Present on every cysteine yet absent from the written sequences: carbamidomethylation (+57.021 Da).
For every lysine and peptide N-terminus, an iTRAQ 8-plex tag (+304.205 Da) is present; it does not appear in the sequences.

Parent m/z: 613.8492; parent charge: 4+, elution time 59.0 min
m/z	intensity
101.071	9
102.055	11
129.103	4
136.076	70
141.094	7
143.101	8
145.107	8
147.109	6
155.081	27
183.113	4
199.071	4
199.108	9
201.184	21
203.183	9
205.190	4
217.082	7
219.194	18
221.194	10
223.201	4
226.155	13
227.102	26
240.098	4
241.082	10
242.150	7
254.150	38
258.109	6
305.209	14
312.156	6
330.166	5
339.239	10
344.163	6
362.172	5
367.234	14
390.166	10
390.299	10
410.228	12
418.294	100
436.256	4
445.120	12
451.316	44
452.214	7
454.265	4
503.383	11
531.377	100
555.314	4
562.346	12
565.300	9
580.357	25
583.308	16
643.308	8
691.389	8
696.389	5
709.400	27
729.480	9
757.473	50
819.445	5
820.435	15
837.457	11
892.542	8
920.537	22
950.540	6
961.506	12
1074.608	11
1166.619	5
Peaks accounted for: {"imm. Q": 101.071, "imm. E": 102.055, "imm. Y": 136.076, "internal PG": 155.081, "internal SE-H2O": 199.071, "internal PE-CO": 199.108, "internal SE": 217.082, "internal PE": 227.102, "internal QE-H2O": 240.098, "internal IQ": 242.150, "internal PGV": 254.150, "internal QE": 258.109, "whole tag": 305.209, "internal LSE-H2O": 312.156, "internal LSE": 330.166, "internal PGVL": 367.234, "internal PEY": 390.166, "a1": 390.299, "y4-H2O(2+)": 410.228, "b1": 418.294, "y1": 451.316, "internal PGVLS": 454.265, "a2": 503.383, "b2": 531.377, "y2-H2O": 562.346, "y2": 580.357, "internal PGVLSE": 583.308, "internal PEYPGV": 643.308, "y3-H2O": 691.389, "y3": 709.400, "a4": 729.480, "b4": 757.473, "y4-H2O": 819.445, "y4-NH3": 820.435, "y4": 837.457, "a5": 892.542, "b5": 920.537, "y5": 950.540, "y14(2+)": 961.506, "b7": 1074.608, "y7": 1166.619}
Peptide: LLPEYPGVLSEIQEEK
How sure: 99%
Formula: C98[13C]14H182N24[15N]2O34; Monoisotopic mass: 2451.3722 Da; Precursor mass error: -1.8 ppm; Cleavages seen: 11 of 15; Protein: Dihydrofolate reductase (Dhfr, Q920D2); Location: 159-174; Stretches of unproven order: P3-E4, P6-G7, V8-L9, S10-E11

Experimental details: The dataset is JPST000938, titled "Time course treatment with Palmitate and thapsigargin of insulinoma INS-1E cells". The sample originates from Rattus rattus. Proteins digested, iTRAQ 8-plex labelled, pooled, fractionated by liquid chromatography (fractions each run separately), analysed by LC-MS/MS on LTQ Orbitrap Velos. Conditions of this sample: material: INS-1E insulinoma cells; strain: INS-1E. The proteins had been digested by trypsin. The instrument in this experiment was LTQ Orbitrap Velos; ions were fragmented by HCD.